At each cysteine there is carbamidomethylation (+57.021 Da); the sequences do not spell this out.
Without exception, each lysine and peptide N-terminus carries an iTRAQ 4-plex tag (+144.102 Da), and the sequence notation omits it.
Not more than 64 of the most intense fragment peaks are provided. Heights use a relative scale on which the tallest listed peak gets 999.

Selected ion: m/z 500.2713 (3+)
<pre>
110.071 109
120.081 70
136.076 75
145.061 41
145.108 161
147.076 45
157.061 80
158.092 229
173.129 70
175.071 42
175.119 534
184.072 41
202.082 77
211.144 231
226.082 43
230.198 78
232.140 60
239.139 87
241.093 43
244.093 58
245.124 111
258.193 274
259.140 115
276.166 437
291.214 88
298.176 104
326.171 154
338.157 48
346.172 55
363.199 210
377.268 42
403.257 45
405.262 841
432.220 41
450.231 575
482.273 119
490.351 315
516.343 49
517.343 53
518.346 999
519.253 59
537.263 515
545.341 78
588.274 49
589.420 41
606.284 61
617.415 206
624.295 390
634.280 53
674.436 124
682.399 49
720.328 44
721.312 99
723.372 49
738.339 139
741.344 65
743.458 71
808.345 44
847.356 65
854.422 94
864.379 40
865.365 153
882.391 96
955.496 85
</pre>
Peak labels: 120.081 immonium F | 145.061 int(GS) | 145.108 intact tag | 147.076 int(SS-CO) | 157.061 int(SS-H2O) | 158.092 y1-NH3 | 175.071 int(SS) | 175.119 y1 | 184.072 int(SN-H2O) | 202.082 int(SN) | 230.198 a1 | 258.193 b1 | 259.140 y2-NH3 | 276.166 y2 | 346.172 y3-NH3 | 363.199 y3 | 377.268 a2 | 405.262 b2 | 432.220 y4-H2O | 450.231 y4 | 490.351 a3 | 518.346 b3 | 519.253 y5-H2O | 537.263 y5 | 589.420 a4 | 606.284 y6-H2O | 617.415 b4 | 624.295 y6 | 674.436 b5 | 720.328 y7-H2O | 721.312 y7-NH3 | 738.339 y7 | 743.458 b6-H2O | 808.345 y8-NH3 | 864.379 y9-H2O | 865.365 y9-NH3 | 882.391 y9
Suggested sequence: LFIVGSNSSSSTR - 99%
Elemental formula: C61[13C]3H107N18[15N]O22
Error: +0.8 ppm
Intensity explained: 78%
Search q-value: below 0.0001
Protein match: Glutamate--cysteine ligase regulatory subunit (Gclm, O09172)
Residues: 95-107
Organism: Mus musculus
Residues the ladder does not order: none

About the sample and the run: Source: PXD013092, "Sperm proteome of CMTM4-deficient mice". The sample analysed here came from Mus musculus. Conditions of this sample: material: sperm; itraq mix: Cmtm4 knockout and wild type. The peptides result from digestion with trypsin. The instrument used was Q Exactive.